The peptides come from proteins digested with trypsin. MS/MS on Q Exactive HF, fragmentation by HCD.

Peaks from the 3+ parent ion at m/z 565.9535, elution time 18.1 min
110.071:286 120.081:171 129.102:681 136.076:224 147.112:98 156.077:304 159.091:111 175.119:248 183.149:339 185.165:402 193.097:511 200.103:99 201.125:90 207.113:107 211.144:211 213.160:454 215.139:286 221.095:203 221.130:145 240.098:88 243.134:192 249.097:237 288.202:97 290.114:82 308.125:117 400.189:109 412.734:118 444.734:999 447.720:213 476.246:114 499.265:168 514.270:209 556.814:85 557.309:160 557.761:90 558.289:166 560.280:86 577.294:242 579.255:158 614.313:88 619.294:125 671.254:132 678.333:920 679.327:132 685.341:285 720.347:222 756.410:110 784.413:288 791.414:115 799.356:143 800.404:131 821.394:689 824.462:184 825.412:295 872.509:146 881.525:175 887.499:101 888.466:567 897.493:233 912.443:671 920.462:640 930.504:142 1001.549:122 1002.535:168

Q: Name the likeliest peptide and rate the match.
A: RNEVWVLKEEEQH (very high, 99%)

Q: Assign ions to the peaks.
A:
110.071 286 H immonium
120.081 171 unassigned
129.102 681 unassigned
136.076 224 unassigned
147.112 98 unassigned
156.077 304 y1
159.091 111 W immonium
175.119 248 unassigned
183.149 339 unassigned
185.165 402 unassigned
193.097 511 unassigned
200.103 99 unassigned
201.125 90 unassigned
207.113 107 unassigned
211.144 211 unassigned
213.160 454 unassigned
215.139 286 unassigned
221.095 203 unassigned
221.130 145 unassigned
240.098 88 unassigned
243.134 192 unassigned
249.097 237 unassigned
288.202 97 unassigned
290.114 82 unassigned
308.125 117 unassigned
400.189 109 b3
412.734 118 unassigned
444.734 999 unassigned
447.720 213 y7-H2O++
476.246 114 unassigned
499.265 168 b4
514.270 209 unassigned
556.814 85 unassigned
557.309 160 unassigned
557.761 90 unassigned
558.289 166 unassigned
560.280 86 prec-NH3+++
577.294 242 unassigned
579.255 158 unassigned
614.313 88 unassigned
619.294 125 unassigned
671.254 132 y5
678.333 920 unassigned
679.327 132 unassigned
685.341 285 b5
720.347 222 unassigned
756.410 110 a6
784.413 288 b6
791.414 115 unassigned
799.356 143 y6
800.404 131 unassigned
821.394 689 unassigned
824.462 184 unassigned
825.412 295 unassigned
872.509 146 unassigned
881.525 175 unassigned
887.499 101 unassigned
888.466 567 unassigned
897.493 233 b7
912.443 671 y7
920.462 640 unassigned
930.504 142 unassigned
1001.549 122 unassigned
1002.535 168 unassigned
Probable co-eluting peptide: VLVTTNVC(+57.02)AR/2 at m/z 566.81, with y1 175.119, b2 213.160, y5 619.294, y6 720.347, y7 821.394, y8 920.462